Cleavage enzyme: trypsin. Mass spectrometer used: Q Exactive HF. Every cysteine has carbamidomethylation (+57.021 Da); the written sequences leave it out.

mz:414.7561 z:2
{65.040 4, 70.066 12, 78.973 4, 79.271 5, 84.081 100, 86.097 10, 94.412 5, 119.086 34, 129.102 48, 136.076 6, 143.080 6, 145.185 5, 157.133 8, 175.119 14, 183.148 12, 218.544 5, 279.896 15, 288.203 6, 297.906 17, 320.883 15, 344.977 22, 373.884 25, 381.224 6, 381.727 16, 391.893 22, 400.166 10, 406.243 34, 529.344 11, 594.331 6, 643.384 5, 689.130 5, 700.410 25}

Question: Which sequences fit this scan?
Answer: KGNLQIR
Probability: 99%

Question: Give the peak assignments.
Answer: imm(K-NH3) at 84.081 | precursor-NH3(2+) at 406.243 | y6 at 700.410 | y1 at 175.119 | y4 at 529.344 | imm(L/I) at 86.097 | y2 at 288.203 | y5 at 643.384

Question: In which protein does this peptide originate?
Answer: Lon protease (lon, A0ABM5LZH6), residues 517 to 523.

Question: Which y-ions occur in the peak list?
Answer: y1, y2, y4, y5 and y6.

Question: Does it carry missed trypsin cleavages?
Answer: Missed after K1; count 1.